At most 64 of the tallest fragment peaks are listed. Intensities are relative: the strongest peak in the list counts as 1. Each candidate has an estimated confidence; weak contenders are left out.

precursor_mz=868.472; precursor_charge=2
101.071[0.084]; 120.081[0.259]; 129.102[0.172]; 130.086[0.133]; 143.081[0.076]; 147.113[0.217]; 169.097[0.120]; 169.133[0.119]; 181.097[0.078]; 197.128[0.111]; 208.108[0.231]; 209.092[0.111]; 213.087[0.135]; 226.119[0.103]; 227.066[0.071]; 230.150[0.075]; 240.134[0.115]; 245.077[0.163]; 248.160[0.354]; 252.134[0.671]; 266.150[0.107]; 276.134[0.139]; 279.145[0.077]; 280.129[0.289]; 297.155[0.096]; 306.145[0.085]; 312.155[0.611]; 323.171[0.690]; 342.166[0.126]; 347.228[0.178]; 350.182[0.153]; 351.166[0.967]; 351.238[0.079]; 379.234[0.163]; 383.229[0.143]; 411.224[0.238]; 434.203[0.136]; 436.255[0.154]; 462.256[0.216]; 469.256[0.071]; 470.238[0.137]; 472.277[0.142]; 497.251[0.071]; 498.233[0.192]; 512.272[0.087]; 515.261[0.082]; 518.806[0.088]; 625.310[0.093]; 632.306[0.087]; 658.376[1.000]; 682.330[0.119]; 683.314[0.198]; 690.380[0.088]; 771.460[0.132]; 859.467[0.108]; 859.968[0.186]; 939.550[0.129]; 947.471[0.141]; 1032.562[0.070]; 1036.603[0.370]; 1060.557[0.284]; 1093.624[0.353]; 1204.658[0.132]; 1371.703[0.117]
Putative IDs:
#1 QPAAFQGPPALPVDVTK: 99%
PTMs: none
Calculated monoisotopic mass: 1734.9305 Da
Bond coverage: 12 of 16
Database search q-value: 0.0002
Protein: Secretion protein HlyD (Synpcc7942_2368, Q31KM1)
Protein positions: 32-48
Taxon: Synechococcus elongatus
Precursor neutral mass: 1734.929 Da
Assigned peaks:
| m/z | ion |
|---|---|
| 147.11 | y1 |
| 248.16 | y2 |
| 347.23 | y3 |
| 462.26 | y4 |
| 658.38 | y6 |
| 771.46 | y7 |
| 939.55 | y9 |
| 1036.60 | y10 |
| 518.81 | y10++ |
| 1093.62 | y11 |
| 226.12 | b2 |
| 297.16 | b3 |
| 515.26 | b5 |
| 129.10 | y1-H2O |
| 130.09 | y1-NH3 |
| 230.15 | y2-H2O |
| 1204.66 | y12-NH3 |
| 208.11 | b2-H2O |
| 209.09 | b2-NH3 |
| 279.15 | b3-H2O |
| 280.13 | b3-NH3 |
| 350.18 | b4-H2O |
| 351.17 | b4-NH3 |
| 497.25 | b5-H2O |
| 498.23 | b5-NH3 |
| 625.31 | b6-H2O |
| 682.33 | b7-H2O |
| 683.31 | b7-NH3 |
| 947.47 | b10-H2O |
| 1060.56 | b11-H2O |
| 1371.70 | b14-H2O |
| 101.07 | a1 |
| 859.47 | precursor-H2O++ |
| 143.08 | AA internal |
| 169.10 | PA internal |
| 169.13 | PV-CO internal |
| 197.13 | PV internal |
| 240.13 | PAA internal |
| 252.13 | GPP internal |
| 266.15 | PPA internal |
| 276.13 | FQ internal |
| 312.16 | PVD internal |
| 323.17 | GPPA internal |
| 379.23 | PPAL internal |
| 411.22 | PVDV internal |
| 512.27 | PVDVT internal |
| 120.08 | immonium F |
| 859.97 | precursor-H2O++ 13C |

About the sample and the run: Species of origin: Synechococcus elongatus PCC 7942 = FACHB-805. Sample conditions: strain: PCC 7942; material: isolated thylakoid membranes; genotype: wild type; medium: BG11; treatment: growth light (40 µmol photons m-2 s-1); time: 14 days. The proteins underwent trypsin digestion. Acquisition instrument: Q Exactive.